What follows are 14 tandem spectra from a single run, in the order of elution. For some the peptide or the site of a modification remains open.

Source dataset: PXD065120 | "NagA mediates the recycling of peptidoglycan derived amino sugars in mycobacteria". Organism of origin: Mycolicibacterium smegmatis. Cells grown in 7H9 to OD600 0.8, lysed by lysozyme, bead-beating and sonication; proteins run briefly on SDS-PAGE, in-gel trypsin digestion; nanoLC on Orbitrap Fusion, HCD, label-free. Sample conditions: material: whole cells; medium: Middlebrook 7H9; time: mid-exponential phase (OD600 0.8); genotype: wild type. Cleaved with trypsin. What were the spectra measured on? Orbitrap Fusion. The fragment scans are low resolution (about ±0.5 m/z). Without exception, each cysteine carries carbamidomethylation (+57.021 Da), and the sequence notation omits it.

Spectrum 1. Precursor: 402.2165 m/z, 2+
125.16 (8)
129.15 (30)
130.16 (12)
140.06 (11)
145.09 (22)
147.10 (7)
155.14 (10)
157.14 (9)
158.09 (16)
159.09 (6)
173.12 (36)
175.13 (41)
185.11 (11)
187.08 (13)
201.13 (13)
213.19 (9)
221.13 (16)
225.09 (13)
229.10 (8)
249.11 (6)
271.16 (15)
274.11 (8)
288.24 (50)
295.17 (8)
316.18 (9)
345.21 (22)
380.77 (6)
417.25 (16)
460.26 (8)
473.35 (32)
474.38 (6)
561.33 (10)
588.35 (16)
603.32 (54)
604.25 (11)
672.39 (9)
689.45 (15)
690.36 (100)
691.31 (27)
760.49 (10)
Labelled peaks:
* 690.36 = y6
* 603.32 = y5
* 288.24 = y2
* 175.13 = y1
* 173.12 = a2
* 691.31 = y6 13C
* 158.09 = y1-17
* 417.25 = y3
* 271.16 = y2-17
* 201.13 = b2
* 604.25 = y5 13C
* 157.14 = y1-18
Assignment: LSGEEIR
Estimated confidence: about even
Not ruled out: LSDAELR [less likely]
More than one sequence is compatible with the scan.

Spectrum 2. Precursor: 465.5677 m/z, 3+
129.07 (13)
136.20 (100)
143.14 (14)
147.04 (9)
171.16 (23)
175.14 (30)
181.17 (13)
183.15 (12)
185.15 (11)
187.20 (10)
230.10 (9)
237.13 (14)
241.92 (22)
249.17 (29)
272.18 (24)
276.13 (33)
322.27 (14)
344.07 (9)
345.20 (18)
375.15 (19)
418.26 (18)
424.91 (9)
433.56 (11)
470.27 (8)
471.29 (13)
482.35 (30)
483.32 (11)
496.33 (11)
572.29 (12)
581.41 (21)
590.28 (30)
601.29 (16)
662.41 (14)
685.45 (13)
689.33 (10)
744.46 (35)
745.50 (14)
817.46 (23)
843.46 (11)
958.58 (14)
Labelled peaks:
* 136.20 = immonium Y
* 744.46 = y6
* 175.14 = y1
* 482.35 = y4
* 249.17 = a2 or y6^3+
* 241.92 = y4^2+
* 581.41 = y5
* 345.20 = y3
* 958.58 = y8
* 745.50 = y6 13C
* 843.46 = y7
* 483.32 = y4 13C
Assignment: LYCDVYVHAVR
Estimated confidence: almost certain
Modified residues: only the fixed ones | Matched intensity: 45%

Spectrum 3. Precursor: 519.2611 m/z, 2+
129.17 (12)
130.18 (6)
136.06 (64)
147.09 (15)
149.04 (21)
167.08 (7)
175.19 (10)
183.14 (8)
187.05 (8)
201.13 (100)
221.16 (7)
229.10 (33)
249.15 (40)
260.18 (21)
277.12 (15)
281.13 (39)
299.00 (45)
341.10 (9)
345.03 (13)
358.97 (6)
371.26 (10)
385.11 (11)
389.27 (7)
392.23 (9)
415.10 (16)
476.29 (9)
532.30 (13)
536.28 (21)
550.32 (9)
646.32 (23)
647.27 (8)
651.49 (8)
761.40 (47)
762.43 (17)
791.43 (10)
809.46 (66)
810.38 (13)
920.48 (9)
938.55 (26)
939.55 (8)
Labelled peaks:
* 201.13 = a2
* 809.46 = y7
* 229.10 = b2
* 938.55 = y8
* 536.28 = y4
* 260.18 = y2
* 147.09 = y1
* 810.38 = y7 13C
* 129.17 = y1-18
* 371.26 = y3-18
* 791.43 = y7-18
* 920.48 = y8-18
* 939.55 = y8 13C
* 389.27 = y3
Assignment: VEGTDFELK
Estimated confidence: almost certain
Modified residues: none | Matched intensity: 43%

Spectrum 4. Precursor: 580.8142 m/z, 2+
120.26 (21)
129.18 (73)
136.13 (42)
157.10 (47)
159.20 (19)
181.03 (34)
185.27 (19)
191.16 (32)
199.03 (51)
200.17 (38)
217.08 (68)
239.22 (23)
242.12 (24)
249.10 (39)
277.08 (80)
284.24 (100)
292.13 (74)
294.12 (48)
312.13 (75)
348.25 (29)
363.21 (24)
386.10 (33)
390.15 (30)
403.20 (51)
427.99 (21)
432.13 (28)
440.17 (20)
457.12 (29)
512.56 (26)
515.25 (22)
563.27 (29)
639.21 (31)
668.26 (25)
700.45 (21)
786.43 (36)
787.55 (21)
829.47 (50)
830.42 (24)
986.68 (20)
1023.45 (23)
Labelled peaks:
* 129.18 = y1-18
* 157.10 = a2
* 242.12 = b3
* 120.26 = immonium F
* 427.99 = b5
* 185.27 = b2
* 159.20 = immonium W
Assignment: AIGADWFRPK
Estimated confidence: highly likely
Modified residues: none | Matched intensity: 15%

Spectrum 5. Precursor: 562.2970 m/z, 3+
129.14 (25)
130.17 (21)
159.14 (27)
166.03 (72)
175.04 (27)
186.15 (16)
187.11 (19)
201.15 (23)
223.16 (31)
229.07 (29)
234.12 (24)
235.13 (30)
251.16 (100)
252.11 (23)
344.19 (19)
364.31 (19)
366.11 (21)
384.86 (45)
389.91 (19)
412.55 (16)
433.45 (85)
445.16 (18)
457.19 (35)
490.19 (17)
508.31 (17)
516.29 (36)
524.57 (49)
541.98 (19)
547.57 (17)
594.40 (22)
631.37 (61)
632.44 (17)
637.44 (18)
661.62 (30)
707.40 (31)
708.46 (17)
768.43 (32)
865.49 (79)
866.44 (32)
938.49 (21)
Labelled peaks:
* 251.16 = b2
* 433.45 = y8^2+
* 865.49 = y8
* 631.37 = y6
* 384.86 = y7^2+
* 516.29 = y5
* 866.44 = y8 13C
* 768.43 = y7
* 707.40 = b6
* 223.16 = a2
* 661.62 = y12^2+
* 229.07 = y2-17
* 175.04 = y1
* 364.31 = b3
* 445.16 = y4
* 708.46 = b6 13C
* 632.44 = y6 13C
* 490.19 = y9^2+
* 547.57 = y10^2+
Assignment: IHLDIDLPHDAAQAR
Estimated confidence: almost certain
Modified residues: none | Matched intensity: 57%

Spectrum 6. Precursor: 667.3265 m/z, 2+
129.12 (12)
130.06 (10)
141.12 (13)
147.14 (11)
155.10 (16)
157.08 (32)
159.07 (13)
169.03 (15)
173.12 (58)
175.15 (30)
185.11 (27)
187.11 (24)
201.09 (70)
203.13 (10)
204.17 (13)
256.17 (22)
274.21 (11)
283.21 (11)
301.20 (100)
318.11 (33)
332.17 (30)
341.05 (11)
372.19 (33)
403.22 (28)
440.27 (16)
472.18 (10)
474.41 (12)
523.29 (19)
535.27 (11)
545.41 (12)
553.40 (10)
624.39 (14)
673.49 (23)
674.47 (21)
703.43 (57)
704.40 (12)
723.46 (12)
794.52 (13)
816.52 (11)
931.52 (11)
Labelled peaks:
* 301.20 = y3
* 201.09 = b2
* 173.12 = a2
* 703.43 = y7
* 372.19 = y4
* 332.17 = b3
* 403.22 = b4
* 187.11 = y2-17
* 204.17 = y2
* 129.12 = y1-18
* 704.40 = y7 13C
* 283.21 = y3-18
* 147.14 = y1
* 535.27 = y5
* 816.52 = y8
* 931.52 = y9
Assignment: AEMADLPAYAPGK
Estimated confidence: almost certain
Modified residues: none | Matched intensity: 55%

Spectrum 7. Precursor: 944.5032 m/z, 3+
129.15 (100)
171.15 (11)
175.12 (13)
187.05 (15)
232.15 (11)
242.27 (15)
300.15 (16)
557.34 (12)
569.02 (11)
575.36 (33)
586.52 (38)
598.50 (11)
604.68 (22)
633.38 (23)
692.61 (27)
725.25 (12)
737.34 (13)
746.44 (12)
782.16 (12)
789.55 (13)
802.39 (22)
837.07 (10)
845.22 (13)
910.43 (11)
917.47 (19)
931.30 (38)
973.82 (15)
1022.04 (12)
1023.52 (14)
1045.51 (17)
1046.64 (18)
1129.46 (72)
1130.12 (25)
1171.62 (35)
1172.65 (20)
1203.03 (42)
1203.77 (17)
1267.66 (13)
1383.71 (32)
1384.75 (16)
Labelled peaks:
* 1129.46 = y20^2+
* 1203.03 = y21^2+
* 586.52 = y10^2+
* 1171.62 = y10
* 575.36 = b5
* 1383.71 = y12
* 692.61 = y12^2+
* 802.39 = y21^3+
* 604.68 = b11^2+
* 1172.65 = y10 13C
* 917.47 = y16^2+
* 1384.75 = y12 13C
* 300.15 = b3
* 973.82 = y17^2+
* 187.05 = b2
* 1023.52 = y18^2+
* 175.12 = y1
* 737.34 = y6
* 725.25 = b13^2+
* 557.34 = b5-18
* 569.02 = b10^2+
Assignment: DAIKFPDVIHALKPDPVTHHQEPAR
Estimated confidence: almost certain
Modified residues: none | Matched intensity: 57%

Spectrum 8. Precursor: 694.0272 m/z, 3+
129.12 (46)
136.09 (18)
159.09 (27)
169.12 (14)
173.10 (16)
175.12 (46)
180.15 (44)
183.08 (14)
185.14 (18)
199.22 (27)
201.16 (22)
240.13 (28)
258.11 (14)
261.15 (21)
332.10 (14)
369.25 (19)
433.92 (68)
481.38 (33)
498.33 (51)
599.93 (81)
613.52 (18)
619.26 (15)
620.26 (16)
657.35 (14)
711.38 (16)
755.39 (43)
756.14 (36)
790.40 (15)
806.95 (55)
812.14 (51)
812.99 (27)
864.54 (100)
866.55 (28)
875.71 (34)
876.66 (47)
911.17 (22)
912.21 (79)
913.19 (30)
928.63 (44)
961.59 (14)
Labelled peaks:
* 912.21 = y16^2+
* 812.14 = y14^2+
* 876.66 = y15^2+
* 175.12 = y1
* 755.39 = y13^2+
* 875.71 = b17^2+
* 481.38 = y8^2+
* 240.13 = b3-18
* 866.55 = b17-18^2+
* 159.09 = b2
* 136.09 = immonium Y
* 620.26 = y10^2+
* 961.59 = y8
* 258.11 = b3
Assignment: ASVAELAQAYDVTTETVRR
Estimated confidence: highly likely
Modified residues: none | Matched intensity: 36%

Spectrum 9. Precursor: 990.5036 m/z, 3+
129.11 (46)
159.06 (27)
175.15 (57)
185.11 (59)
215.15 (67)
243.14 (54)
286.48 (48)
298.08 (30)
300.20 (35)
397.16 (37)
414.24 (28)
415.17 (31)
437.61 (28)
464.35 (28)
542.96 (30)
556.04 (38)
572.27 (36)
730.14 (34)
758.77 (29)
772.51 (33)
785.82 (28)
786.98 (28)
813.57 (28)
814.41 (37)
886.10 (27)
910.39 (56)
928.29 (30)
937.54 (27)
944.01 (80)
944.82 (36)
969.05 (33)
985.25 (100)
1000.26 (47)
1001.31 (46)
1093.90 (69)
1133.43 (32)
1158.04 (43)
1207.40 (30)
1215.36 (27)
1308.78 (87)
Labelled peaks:
* 215.15 = a2
* 175.15 = y1
* 243.14 = b2
* 1000.26 = y19^2+
* 572.27 = y4
* 542.96 = b9^2+
* 437.61 = y7^2+
* 785.82 = y15^2+
* 159.06 = immonium W
Assignment: EILGEDKWIVSEQAVAVGGDDADQLRR
Estimated confidence: highly likely
Modified residues: none | Matched intensity: 22%

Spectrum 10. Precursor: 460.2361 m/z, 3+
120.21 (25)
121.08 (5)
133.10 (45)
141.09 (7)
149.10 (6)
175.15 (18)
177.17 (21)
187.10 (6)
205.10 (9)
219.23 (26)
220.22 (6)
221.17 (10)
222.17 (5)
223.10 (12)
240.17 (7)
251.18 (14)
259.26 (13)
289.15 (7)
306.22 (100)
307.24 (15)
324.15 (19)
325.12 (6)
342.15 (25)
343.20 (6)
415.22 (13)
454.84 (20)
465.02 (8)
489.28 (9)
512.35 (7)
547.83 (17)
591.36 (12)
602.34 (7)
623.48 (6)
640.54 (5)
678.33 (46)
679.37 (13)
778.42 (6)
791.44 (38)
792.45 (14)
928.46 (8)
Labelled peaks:
* 306.22 = y2
* 678.33 = y6
* 791.44 = y7
* 219.23 = a2
* 120.21 = immonium F
* 342.15 = b6-18^2+
* 175.15 = y1
* 792.45 = y7 13C
* 679.37 = y6 13C
* 591.36 = y5
* 465.02 = y8^2+
* 928.46 = y8
* 289.15 = y2-17
* 640.54 = y11^2+
Assignment: VFGFHLSGLDMR
Estimated confidence: almost certain
Modified residues: none | Matched intensity: 54%

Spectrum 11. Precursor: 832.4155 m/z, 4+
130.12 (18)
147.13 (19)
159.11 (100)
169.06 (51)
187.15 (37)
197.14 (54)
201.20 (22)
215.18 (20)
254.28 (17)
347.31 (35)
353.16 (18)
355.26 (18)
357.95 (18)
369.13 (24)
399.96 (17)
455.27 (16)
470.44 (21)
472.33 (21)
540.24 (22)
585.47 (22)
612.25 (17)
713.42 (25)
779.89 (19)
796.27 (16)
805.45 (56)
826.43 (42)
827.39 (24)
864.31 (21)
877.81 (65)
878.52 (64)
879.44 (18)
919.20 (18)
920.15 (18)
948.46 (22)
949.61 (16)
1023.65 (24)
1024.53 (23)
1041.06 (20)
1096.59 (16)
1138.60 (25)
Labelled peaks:
* 159.11 = immonium W
* 877.81 = y16^2+
* 805.45 = y7
* 197.14 = b2-18
* 826.43 = b7
* 187.15 = a2
* 347.31 = y3
* 713.42 = b6
* 1138.60 = y10
* 827.39 = b7 13C
* 1023.65 = y9 or b9-17
* 585.47 = b5
* 472.33 = b4
* 470.44 = b8^2+
* 1041.06 = y19-18^2+
* 215.18 = b2
* 779.89 = y14^2+
* 147.13 = y1
* 130.12 = y1-17
* 455.27 = b4-17
Assignment: LTEQLQILTGMWGTPVGDTFDFAGTHYTVK
Estimated confidence: highly likely
Modified residues: none | Matched intensity: 59%

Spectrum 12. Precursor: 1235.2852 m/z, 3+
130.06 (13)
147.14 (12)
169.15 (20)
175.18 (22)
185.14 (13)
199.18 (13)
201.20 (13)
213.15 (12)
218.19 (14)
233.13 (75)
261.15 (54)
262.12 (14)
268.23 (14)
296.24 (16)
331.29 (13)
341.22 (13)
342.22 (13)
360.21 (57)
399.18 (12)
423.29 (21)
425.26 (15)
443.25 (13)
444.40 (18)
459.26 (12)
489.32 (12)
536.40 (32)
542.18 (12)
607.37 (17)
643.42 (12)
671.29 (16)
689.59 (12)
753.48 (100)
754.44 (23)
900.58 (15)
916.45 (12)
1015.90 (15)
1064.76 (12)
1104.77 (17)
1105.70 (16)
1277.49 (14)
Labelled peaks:
* 753.48 = y7
* 233.13 = a2
* 360.21 = b3
* 261.15 = b2
* 754.44 = y7 13C
* 444.40 = y4
* 671.29 = b6-18
* 218.19 = y2
* 1277.49 = y24^2+
* 201.20 = y2-17
* 331.29 = y3
* 130.06 = y1-17
* 342.22 = b3-18
* 1064.76 = y20^2+
* 147.14 = y1
* 916.45 = y8
* 489.32 = b4
Assignment: M[Oxidation]IVETVNEFAAEILRPAAEEADEAATYPPDLIAK
Estimated confidence: highly likely
Modified residues: oxidation on M1 | Matched intensity: 57%

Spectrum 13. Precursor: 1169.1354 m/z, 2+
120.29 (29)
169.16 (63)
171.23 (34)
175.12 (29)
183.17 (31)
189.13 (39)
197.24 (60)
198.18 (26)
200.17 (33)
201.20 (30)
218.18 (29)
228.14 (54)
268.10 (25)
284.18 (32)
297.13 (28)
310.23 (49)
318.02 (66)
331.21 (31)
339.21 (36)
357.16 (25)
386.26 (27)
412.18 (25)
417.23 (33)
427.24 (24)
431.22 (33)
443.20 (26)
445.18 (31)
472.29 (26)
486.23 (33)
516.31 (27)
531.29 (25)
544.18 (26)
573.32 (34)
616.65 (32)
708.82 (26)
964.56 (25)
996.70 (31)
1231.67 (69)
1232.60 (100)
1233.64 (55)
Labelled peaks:
* 1231.67 = y12
* 318.02 = b3
* 189.13 = b2
* 573.32 = a6
* 417.23 = y4
* 431.22 = b4
* 616.65 = y12^2+
* 120.29 = immonium F
* 516.31 = a5
* 544.18 = b5
* 964.56 = y9
Assignment: GMELLGPVPVLPGLGTLFEGGRQ
Estimated confidence: highly likely
Modified residues: none | Matched intensity: 28%

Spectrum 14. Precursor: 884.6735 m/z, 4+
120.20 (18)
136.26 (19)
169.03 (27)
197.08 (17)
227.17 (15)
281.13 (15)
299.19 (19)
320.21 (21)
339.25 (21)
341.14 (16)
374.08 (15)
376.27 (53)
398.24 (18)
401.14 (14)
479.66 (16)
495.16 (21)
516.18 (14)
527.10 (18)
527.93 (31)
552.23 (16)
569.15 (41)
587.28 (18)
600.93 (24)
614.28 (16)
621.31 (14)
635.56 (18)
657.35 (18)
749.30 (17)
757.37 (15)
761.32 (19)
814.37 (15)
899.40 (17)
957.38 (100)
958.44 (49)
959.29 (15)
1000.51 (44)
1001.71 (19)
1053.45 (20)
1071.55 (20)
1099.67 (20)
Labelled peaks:
* 957.38 = y10
* 958.44 = y10 13C
* 569.15 = b6-18
* 1071.55 = b12
* 1053.45 = b12-18 or y11-17
* 136.26 = immonium Y
* 761.32 = y8
* 587.28 = b6
* 120.20 = immonium F
* 757.37 = b8
* 814.37 = b9
* 401.14 = y4
Assignment: VGTAEEVAGAVSFLASEDASYIAGAVIPVDGGMGMGH
Estimated confidence: about even